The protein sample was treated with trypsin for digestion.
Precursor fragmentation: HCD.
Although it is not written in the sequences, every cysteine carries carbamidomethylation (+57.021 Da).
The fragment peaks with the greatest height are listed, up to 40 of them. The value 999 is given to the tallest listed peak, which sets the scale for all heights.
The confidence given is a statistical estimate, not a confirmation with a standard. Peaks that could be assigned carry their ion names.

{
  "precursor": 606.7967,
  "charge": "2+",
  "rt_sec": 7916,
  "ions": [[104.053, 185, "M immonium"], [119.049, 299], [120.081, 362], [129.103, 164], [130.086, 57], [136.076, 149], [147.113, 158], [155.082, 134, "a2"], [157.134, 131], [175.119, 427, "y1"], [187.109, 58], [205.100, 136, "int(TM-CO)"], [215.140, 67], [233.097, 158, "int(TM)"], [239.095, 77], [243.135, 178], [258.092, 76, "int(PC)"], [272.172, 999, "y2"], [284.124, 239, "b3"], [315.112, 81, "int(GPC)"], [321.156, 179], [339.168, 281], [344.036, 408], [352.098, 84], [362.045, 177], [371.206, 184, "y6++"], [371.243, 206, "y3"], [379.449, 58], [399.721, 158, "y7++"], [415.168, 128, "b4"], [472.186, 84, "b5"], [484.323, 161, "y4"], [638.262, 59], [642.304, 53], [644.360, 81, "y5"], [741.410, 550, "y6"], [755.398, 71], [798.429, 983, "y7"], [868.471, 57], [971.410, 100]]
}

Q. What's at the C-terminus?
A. It is arginine (R).

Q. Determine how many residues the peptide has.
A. 11 amino acid residues.

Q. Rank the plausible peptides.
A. (-17.03)-QATMGPCLVPR - confident

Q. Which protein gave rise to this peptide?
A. Acyl-CoA-binding domain-containing protein 4 (ACBD4, Q8NC06), residues 48 to 58.

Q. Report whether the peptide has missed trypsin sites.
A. No site was missed.